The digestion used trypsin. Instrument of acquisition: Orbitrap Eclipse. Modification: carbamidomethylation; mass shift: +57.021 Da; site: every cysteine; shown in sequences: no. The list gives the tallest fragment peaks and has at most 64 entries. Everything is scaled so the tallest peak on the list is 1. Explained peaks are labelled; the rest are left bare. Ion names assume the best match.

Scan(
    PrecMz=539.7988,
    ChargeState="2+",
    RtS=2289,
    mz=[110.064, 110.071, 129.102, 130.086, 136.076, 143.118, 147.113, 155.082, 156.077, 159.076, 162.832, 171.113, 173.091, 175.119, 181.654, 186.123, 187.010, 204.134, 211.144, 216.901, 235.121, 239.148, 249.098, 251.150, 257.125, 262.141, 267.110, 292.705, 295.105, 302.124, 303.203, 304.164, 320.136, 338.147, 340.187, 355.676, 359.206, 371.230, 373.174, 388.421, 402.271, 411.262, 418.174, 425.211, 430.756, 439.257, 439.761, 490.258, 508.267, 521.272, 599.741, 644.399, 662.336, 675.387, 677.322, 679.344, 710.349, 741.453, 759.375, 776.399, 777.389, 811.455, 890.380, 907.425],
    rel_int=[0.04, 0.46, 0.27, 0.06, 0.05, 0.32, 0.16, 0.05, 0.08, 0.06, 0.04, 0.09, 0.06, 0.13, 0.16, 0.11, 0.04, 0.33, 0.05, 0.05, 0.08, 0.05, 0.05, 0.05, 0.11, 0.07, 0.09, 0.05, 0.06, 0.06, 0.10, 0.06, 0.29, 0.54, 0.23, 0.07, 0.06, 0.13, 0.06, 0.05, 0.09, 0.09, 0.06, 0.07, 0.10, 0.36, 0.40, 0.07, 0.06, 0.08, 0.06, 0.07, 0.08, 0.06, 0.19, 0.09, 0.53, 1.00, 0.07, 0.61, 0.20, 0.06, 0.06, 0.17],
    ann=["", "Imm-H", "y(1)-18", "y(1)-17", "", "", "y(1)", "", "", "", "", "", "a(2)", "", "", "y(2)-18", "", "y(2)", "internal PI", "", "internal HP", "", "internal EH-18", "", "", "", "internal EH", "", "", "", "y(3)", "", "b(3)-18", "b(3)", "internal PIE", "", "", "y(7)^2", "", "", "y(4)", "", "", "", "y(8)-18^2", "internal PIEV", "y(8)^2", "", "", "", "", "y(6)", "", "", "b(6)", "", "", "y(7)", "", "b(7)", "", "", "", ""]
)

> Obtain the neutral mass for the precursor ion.
1077.583 Da, from (m/z − 1.00728) × 2.

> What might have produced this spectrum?
AEHPIEVVGK, 99%

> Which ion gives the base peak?
What appears at m/z 741.453 is y(7), namely the last 7 residues (PIEVVGK), charge 1+.

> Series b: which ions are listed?
b3, b6 and b7.

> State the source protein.
Ketol-acid reductoisomerase (NADP(+)) (ilvC, P9WKJ7), residues 311 to 320.